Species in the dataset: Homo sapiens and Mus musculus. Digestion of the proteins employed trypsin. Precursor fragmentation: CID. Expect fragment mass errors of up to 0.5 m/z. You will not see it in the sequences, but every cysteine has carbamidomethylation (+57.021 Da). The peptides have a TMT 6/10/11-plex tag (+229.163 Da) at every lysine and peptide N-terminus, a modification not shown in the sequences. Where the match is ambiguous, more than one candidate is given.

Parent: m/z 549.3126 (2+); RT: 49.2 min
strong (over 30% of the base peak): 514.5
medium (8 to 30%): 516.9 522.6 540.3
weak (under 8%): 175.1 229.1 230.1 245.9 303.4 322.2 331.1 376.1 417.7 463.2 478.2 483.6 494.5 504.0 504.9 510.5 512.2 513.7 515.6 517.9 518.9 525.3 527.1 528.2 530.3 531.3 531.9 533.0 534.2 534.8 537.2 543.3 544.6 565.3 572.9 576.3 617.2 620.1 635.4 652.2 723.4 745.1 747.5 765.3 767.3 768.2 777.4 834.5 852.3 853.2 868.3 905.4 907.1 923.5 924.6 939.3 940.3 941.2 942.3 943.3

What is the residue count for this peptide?
The peptide is 8 residues long.

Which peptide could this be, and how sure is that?
TFSSLSAR (0.99)

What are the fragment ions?
p-18^2+	540.3
b6	852.3
y7	767.3
b5	765.3
b7	923.5
b7-18	905.4
b4	652.2
y7 M+1	768.2
y1	175.1
a3	537.2
b6-18	834.5
y6	620.1
b6 M+1	853.2
b7 M+1	924.6

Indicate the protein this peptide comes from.
Cilia- and flagella-associated protein 300 (Cfap300, Q8CC70, Mus musculus), residues 21 to 28.

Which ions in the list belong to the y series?
y1, y6 and y7.

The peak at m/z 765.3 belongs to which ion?
The signal at m/z 765.3 corresponds to b5, namely the first 5 residues (TFSSL), charge 1+.